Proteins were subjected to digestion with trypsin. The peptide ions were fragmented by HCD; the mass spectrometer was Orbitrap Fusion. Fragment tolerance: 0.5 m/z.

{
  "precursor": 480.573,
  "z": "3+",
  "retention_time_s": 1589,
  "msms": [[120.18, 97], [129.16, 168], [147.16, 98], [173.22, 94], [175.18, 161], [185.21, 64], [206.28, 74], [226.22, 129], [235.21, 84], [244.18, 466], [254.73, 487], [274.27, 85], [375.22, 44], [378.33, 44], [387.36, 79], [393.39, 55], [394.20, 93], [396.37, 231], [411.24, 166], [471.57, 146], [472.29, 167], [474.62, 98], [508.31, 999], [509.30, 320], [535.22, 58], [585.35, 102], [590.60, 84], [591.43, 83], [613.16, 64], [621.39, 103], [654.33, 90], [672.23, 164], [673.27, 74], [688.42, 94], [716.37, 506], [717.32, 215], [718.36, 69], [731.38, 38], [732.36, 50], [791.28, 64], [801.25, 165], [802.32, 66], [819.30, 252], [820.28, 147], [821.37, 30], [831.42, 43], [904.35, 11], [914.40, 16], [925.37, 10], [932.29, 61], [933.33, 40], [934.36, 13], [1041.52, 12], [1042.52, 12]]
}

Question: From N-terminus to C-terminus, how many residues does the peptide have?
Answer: Residue count: 13.

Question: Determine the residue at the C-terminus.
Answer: The residue is arginine (R).

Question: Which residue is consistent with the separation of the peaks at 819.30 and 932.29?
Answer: The match is leucine or isoleucine (L/I): gap 112.99, residue mass 113.08.

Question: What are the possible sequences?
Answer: SSSHGDTFLPHVR
Conf.: 0.99
Other candidates: none

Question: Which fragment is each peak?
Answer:
508.31 → y4
254.73 → y4 2+
244.18 → b3-H2O
509.30 → y4 isotope
819.30 → b8
411.24 → y3
672.23 → b7
175.18 → y1
820.28 → b8 isotope
621.39 → y5
147.16 → a2
474.62 → precursor-H2O 3+
120.18 → immonium F
394.20 → y3-NH3
654.33 → b7-H2O
274.27 → y2
673.27 → b7 isotope
206.28 → y3 2+
932.29 → b9
933.33 → b9 isotope
914.40 → b9-H2O
1041.52 → y9

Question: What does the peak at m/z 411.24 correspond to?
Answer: At m/z 411.24 the ion is y3, which denotes the last 3 residues (HVR), charge 1+.

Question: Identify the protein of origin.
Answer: FERM domain-containing protein 5 (Frmd5, Q6P5H6), residues 394 to 406.